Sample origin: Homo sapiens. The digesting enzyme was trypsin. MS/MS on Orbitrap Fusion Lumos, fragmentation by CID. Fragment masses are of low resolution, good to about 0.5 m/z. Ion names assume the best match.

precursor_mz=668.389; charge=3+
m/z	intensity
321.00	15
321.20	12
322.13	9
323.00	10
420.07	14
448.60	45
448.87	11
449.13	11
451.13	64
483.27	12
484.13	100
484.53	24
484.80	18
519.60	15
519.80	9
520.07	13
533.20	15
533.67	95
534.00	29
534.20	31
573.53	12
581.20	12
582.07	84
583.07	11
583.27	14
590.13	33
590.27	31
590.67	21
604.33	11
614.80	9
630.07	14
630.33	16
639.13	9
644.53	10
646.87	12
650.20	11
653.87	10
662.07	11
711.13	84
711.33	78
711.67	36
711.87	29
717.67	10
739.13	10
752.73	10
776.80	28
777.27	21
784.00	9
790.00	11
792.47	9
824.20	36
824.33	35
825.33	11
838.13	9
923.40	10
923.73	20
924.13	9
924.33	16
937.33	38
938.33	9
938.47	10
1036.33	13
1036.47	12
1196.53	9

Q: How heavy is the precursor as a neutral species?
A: Result 2002.145 Da; calc: (m/z − 1.00728) × 3.

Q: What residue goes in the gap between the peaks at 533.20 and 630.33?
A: The peaks are 97.13 apart, matching proline (P) with residue mass 97.05.

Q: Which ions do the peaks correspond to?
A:
ion	m/z
y1 +K(+304.21)	451.13
y2 +M	582.07
y3 +K(+114.03)	824.20
y4 +L	937.33
y5 +V	1036.33
y10++	792.47
b1 +(+304.21)-D	420.07
b2 +L	533.20
b3 +P	630.33
b5++ +EH	448.60
b6++ +A	484.13
b7++ +V	533.67
b8++ +L	590.13
b9++ +K(+114.03)	711.13
b10++ +M	776.80
y2 M+1	583.07
y4 M+1	938.33

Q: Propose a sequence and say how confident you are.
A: (+304.21)-DLPEHAVLK(+114.03)MK(+304.21)
Posterior probability: 90%

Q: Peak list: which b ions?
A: b1, b2, b3, b5, b6, b7, b8, b9 and b10.